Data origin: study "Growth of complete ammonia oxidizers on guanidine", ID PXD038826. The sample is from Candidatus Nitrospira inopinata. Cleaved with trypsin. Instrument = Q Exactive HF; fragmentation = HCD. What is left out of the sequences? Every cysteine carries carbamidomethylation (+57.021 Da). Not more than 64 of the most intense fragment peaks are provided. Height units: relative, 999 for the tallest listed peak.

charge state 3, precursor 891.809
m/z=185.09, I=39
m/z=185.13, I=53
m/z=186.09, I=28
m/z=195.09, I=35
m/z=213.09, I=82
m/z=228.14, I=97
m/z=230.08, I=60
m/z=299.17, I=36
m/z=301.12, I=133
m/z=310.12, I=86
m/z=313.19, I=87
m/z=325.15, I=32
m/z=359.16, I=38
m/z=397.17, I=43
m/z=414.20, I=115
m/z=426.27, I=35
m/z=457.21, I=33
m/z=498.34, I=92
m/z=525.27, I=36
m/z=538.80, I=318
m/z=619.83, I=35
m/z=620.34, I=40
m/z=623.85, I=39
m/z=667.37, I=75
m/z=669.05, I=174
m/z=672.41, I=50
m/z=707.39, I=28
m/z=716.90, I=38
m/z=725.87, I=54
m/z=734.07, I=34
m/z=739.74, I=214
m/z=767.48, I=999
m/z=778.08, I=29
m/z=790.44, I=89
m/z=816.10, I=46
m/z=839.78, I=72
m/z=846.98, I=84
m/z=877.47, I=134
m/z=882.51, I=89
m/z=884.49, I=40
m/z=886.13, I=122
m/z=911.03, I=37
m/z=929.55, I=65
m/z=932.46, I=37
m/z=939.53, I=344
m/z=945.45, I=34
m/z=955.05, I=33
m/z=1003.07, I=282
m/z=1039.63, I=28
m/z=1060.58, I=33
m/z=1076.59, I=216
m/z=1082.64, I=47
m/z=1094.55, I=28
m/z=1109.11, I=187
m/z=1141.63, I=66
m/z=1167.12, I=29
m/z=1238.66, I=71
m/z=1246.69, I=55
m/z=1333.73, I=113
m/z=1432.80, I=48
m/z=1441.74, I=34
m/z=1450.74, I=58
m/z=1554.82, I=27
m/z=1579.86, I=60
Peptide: [Carbamyl]-LANDPDPSKLFVSGIHGDPATPLLR
Est. probability: 75%
Other contenders: something else [25%]
Ion assignments: 185.09 -> int. PS; 186.09 -> int. AN; 195.09 -> int. HG; 213.09 -> int. DP; 228.14 -> b2; 230.08 -> int. ND; 301.12 -> int. AND; 310.12 -> int. HGD; 313.19 -> int. PSK; 325.15 -> b3-NH3; 397.17 -> int. PDPS; 426.27 -> int. PSKL; 457.21 -> b4; 498.34 -> y4; 525.27 -> int. PDPSK; 538.80 -> y10++; 623.85 -> y12++; 667.37 -> y13++; 672.41 -> int. PSKLFV; 716.90 -> y14++; 767.48 -> y7; 778.08 -> y22+++; 790.44 -> y15++; 816.10 -> y23+++; 839.78 -> y24+++; 846.98 -> y16++; 882.51 -> y8; 886.13 -> p-NH3+++; 911.03 -> y17++; 939.53 -> y9; 945.45 -> b18-NH3++; 1003.07 -> y19++; 1060.58 -> y20++; 1076.59 -> y10; 1094.55 -> b10; 1109.11 -> y21++; 1246.69 -> y12; 1333.73 -> y13; 1432.80 -> y14; 1579.86 -> y15